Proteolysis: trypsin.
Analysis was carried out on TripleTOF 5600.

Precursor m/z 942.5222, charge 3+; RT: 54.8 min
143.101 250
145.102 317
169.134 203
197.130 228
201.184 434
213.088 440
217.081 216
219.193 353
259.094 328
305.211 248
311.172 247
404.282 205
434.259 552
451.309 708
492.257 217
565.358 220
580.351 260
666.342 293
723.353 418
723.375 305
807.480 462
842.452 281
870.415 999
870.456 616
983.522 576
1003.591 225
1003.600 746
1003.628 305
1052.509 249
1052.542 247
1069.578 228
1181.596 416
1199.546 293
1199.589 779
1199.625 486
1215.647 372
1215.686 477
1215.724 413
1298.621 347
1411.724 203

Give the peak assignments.
intact tag (305.211), internal PVN (311.172), b1 (434.259), y2 (580.351), b3 (666.342), b4 (723.375), y4 (807.480), b6 (983.522), y6 (1003.600), b7-H2O (1052.542), b8-H2O (1181.596), b8 (1199.589), y8 (1215.686), b10 (1411.724)

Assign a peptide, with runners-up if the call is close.
1. (itraq8)-ETMGFLSEVLQAPDPVNLEK(itraq8) (99%)

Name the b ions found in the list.
b1, b3, b4, b6, b8 and b10.

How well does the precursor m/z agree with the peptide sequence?
The m/z should be 942.5120 in theory, so the error is +10.8 ppm.